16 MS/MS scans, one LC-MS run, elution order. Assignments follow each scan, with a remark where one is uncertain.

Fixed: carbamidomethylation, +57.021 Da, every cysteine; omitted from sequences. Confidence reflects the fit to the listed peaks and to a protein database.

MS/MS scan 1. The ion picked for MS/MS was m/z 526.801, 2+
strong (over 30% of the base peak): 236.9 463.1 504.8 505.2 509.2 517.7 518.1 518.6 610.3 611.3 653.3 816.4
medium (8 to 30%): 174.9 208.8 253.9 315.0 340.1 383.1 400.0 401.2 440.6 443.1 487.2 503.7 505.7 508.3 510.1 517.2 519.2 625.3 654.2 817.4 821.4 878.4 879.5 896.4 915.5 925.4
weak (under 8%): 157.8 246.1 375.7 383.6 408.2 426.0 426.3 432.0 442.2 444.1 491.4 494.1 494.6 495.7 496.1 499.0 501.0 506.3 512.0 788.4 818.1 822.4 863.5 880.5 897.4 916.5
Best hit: TANRPIPAGR - probable, 95%
Modified residues: none
Order not shown by the fragments: T1-A2, N3-R4, P5-I6, P7-A8
Assignments: 174.9 [y1], 383.1 [y4-NH3], 400.0 [y4], 401.2 [y4 isotope], 426.0 [b4-NH3], 440.6 [y8^2], 443.1 [b4], 444.1 [b4 isotope], 517.7 [parent-H2O^2], 610.3 [y6], 611.3 [y6 isotope], 625.3 [a6], 653.3 [b6], 654.2 [b6 isotope], 821.4 [b8], 822.4 [b8 isotope], 863.5 [y8-NH3], 878.4 [b9], 879.5 [b9 isotope]

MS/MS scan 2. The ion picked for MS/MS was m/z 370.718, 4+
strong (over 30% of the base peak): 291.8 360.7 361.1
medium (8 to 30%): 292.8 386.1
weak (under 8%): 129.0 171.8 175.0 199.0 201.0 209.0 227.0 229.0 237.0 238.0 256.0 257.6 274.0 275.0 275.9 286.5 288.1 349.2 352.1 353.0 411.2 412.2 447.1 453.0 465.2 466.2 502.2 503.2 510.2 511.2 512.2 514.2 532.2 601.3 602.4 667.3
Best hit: no reliable match

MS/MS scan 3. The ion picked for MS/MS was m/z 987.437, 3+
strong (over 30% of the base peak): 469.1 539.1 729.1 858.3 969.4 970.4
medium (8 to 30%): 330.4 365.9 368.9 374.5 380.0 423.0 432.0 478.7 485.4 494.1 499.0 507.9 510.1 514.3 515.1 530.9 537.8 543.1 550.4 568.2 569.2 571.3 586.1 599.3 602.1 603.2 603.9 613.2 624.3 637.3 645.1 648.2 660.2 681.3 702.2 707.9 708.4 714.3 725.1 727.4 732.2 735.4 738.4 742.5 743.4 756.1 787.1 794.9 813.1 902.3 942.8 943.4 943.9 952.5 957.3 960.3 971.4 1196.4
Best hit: not identified

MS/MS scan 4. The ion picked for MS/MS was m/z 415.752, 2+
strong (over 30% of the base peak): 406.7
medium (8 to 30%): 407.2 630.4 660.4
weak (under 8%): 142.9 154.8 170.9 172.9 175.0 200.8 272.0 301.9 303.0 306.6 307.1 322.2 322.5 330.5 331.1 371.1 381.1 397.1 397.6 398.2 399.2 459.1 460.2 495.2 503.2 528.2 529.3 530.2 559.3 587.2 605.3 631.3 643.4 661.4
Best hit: no reliable match

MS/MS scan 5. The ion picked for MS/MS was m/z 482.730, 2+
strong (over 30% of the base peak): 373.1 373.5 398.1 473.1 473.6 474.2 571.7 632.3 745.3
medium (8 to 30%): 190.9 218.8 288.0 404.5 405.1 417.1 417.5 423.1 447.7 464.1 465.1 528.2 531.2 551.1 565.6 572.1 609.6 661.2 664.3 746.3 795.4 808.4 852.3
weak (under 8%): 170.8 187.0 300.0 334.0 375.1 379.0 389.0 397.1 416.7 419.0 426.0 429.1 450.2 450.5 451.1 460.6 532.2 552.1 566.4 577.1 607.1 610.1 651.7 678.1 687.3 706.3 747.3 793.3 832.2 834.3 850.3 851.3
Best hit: unassigned

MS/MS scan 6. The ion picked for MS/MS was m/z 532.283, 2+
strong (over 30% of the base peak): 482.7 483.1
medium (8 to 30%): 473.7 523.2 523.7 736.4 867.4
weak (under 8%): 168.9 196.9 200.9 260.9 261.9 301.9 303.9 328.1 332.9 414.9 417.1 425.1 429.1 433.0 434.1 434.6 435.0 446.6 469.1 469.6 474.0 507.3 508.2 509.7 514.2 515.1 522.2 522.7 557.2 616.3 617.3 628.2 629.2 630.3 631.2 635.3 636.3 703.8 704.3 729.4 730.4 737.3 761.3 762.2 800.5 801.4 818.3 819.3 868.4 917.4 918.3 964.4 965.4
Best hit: VPMTQGGFVK - probable, 95%
Modified residues: none
Order not shown by the fragments: G6-V9
Assignments: 473.7 [y9-H2O^2], 482.7 [y9^2], 507.3 [y5], 523.2 [parent-H2O^2], 635.3 [y6], 636.3 [y6 isotope], 736.4 [y7], 737.3 [y7 isotope], 867.4 [y8], 868.4 [y8 isotope], 917.4 [b9], 918.3 [b9 isotope], 964.4 [y9], 965.4 [y9 isotope]

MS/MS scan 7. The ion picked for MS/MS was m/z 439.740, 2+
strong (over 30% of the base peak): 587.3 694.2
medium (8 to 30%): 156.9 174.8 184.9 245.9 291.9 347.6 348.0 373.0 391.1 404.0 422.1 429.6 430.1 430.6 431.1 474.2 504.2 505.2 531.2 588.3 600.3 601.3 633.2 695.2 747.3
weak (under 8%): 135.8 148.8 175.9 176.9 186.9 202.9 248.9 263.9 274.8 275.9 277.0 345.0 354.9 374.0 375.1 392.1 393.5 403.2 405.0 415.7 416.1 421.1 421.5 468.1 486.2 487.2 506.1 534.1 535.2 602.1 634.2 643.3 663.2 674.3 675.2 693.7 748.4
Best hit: YILDQAR - outside chance, 25% or ATAELFAR - outside chance, 10% or YIASPTAR - outside chance, 5%
More than one peptide fits the precursor and some of the fragments.
Assignments (top candidate): 156.9 [y1-H2O], 174.8 [y1], 245.9 [y2], 248.9 [a2], 633.2 [b5], 634.2 [b5 isotope]

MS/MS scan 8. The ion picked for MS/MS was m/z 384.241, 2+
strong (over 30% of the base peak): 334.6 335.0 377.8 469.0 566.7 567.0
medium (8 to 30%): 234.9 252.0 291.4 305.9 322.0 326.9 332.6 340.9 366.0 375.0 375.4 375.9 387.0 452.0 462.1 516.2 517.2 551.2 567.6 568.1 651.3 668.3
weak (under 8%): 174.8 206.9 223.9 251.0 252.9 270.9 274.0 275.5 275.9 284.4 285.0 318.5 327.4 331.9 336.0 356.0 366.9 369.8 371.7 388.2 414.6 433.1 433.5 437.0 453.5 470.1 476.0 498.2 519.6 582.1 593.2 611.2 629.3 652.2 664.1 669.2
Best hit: unknown

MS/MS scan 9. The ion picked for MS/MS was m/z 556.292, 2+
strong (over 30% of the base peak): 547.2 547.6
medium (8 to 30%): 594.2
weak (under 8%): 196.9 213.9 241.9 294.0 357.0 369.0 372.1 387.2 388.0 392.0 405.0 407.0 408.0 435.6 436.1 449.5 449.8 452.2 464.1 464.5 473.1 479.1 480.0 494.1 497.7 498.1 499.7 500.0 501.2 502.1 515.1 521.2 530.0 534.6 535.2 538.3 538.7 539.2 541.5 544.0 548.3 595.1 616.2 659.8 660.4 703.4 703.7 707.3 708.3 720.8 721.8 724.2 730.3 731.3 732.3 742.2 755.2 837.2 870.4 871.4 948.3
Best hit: QLYIDANFK - probable, 90%
Modified residues: none
Order not shown by the fragments: Q1-L2, A6-K9
Assignments: 241.9 [b2], 388.0 [b3-NH3], 405.0 [b3], 435.6 [y7^2], 479.1 [y4], 480.0 [y4 isotope], 501.2 [b4-NH3], 502.1 [b4-NH3 isotope], 547.2 [parent-H2O^2], 594.2 [y5], 595.1 [y5 isotope], 616.2 [b5-NH3], 707.3 [y6], 708.3 [y6 isotope], 870.4 [y7]

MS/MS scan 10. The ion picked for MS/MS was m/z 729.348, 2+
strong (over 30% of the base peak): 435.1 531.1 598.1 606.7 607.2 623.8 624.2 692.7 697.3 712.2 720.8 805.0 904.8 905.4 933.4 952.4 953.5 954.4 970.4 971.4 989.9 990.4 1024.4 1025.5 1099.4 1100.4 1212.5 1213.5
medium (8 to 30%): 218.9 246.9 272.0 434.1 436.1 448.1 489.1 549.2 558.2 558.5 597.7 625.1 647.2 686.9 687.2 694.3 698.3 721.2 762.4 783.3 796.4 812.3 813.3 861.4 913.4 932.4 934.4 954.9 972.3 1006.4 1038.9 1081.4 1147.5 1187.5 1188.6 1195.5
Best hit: no reliable match

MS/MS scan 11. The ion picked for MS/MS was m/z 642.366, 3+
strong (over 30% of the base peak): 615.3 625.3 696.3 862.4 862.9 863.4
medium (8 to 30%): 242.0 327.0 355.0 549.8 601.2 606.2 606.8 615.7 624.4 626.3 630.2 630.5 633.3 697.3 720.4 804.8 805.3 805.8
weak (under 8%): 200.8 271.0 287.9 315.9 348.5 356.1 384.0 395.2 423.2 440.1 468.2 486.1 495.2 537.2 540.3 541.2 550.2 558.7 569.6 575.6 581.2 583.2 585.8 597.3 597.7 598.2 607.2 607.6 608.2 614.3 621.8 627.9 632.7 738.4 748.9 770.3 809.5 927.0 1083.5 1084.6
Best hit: KTQISWGITTLPLGPNAK - outside chance, 25%
Assignments: 540.3 [b5-H2O], 549.8 [b10-H2O^2], 606.8 [b11-H2O^2 or b11-NH3^2], 615.3 [b11^2], 696.3 [y7], 697.3 [y7 isotope], 720.4 [b13^2], 809.5 [y8]

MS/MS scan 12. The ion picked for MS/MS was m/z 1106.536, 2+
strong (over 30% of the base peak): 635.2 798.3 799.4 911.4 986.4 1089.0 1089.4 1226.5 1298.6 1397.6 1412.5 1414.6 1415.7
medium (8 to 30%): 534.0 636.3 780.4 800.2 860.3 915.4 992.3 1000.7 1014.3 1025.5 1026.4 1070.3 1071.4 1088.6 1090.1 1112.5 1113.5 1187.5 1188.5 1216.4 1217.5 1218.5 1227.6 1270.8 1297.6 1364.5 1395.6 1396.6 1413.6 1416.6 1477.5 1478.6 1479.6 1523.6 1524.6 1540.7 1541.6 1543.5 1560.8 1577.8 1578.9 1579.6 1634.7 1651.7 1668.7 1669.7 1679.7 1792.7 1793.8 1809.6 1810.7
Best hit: VIMSLQQDANSNIYTMDLR - secure, 99%
Modified residues: none
Order not shown by the fragments: V1-I2, M3-L5, T15-R19
Assignments: 635.2 [y5], 636.3 [y5 isotope], 798.3 [y6], 799.4 [y6 isotope], 911.4 [y7], 915.4 [b8], 986.4 [b9], 1000.7 [y17^2], 1025.5 [y8], 1112.5 [y9], 1113.5 [y9 isotope], 1187.5 [b11], 1188.5 [b11 isotope], 1226.5 [y10], 1227.6 [y10 isotope], 1297.6 [y11], 1396.6 [b13-H2O], 1397.6 [b13-NH3], 1412.5 [y12], 1413.6 [y12 isotope], 1414.6 [b13], 1415.7 [b13 isotope], 1523.6 [y13-NH3], 1524.6 [y13-NH3 isotope], 1540.7 [y13], 1541.6 [y13 isotope], 1577.8 [b14], 1578.9 [b14 isotope], 1668.7 [y14], 1669.7 [y14 isotope], 1792.7 [b16-NH3], 1793.8 [b16-NH3 isotope]

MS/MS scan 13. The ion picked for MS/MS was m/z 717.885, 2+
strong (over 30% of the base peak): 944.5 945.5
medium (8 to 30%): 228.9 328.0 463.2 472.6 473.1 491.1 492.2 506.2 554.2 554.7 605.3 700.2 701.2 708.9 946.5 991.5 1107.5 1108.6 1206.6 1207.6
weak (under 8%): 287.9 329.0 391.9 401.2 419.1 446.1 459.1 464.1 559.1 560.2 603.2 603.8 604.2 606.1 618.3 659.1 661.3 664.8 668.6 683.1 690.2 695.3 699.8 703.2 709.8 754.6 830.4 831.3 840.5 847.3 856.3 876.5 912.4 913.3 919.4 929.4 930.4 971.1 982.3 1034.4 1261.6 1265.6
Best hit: no confident match

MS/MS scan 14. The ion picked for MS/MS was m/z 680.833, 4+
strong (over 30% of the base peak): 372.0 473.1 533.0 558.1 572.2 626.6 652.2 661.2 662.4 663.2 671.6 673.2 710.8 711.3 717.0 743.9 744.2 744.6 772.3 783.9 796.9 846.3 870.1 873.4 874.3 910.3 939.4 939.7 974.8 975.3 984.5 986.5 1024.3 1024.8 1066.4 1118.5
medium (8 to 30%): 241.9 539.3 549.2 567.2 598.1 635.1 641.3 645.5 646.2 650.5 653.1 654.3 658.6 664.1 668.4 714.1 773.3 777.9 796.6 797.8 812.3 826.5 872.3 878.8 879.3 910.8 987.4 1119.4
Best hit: LRDDMDAFDGFLSHAWAVTVTGAPK - secure, 98%
Modified residues: none
Order not shown by the fragments: L1-F8, D9-L12, S13-A15, G22-K25
Assignments: 372.0 [y4], 473.1 [y5], 572.2 [y6], 650.5 [b17^3], 663.2 [y13^2], 673.2 [y7], 717.0 [b19^3], 772.3 [y8], 826.5 [b23^3 or y9-NH3], 846.3 [b15^2], 878.8 [y17^2], 939.4 [b16^2], 975.3 [b17^2], 1024.3 [b18^2]

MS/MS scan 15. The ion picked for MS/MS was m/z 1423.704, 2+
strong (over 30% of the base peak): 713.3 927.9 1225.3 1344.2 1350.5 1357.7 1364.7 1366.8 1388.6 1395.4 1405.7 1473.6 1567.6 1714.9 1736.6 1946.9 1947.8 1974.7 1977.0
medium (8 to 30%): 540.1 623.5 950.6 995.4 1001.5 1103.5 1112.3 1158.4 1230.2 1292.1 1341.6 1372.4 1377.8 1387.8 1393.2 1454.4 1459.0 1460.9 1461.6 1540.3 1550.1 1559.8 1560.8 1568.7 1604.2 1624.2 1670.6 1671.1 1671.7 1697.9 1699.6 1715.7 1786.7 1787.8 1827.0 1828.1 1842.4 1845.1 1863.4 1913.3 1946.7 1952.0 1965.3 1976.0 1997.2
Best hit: none found

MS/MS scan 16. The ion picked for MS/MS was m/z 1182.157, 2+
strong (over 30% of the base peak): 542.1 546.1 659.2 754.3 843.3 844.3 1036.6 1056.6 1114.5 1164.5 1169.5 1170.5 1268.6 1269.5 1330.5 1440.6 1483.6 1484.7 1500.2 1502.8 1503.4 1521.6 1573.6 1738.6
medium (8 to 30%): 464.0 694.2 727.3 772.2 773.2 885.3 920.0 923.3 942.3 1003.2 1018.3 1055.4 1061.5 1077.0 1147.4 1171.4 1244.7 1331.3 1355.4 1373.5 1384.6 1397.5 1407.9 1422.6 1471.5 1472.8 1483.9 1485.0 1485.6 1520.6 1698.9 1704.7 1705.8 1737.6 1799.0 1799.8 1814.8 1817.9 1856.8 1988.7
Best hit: LFVFGTSGASQVNLVALLDNLGK - probable, 90%
Modified residues: none
Order not shown by the fragments: L1-F4, G5-T6, S7-A9, S10-Q11, A16-L17, D19-K23
Assignments: 546.1 [y5], 659.2 [y6], 754.3 [y7-H2O], 843.3 [y8], 844.3 [y8 isotope], 920.0 [y19-H2O^2], 942.3 [y9], 1055.4 [y10], 1169.5 [y11], 1268.6 [y12], 1269.5 [y12 isotope], 1483.6 [y14], 1520.6 [b15], 1573.6 [b16-H2O], 1698.9 [y17], 1704.7 [b17], 1705.8 [b17 isotope], 1817.9 [b18], 1856.8 [y19]

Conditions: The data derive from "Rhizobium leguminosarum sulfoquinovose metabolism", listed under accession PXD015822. The sample comes from Rhizobium cf. leguminosarum. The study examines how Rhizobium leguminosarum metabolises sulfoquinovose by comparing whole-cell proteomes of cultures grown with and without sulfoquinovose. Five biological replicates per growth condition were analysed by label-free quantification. Sample details: material: whole cell lysate; treatment: sulfoquinovose. The digesting enzyme was trypsin. Fragmentation was carried out by CID, with LTQ Orbitrap Elite as the instrument. Fragments were measured at unit resolution, so match them within 0.5 m/z.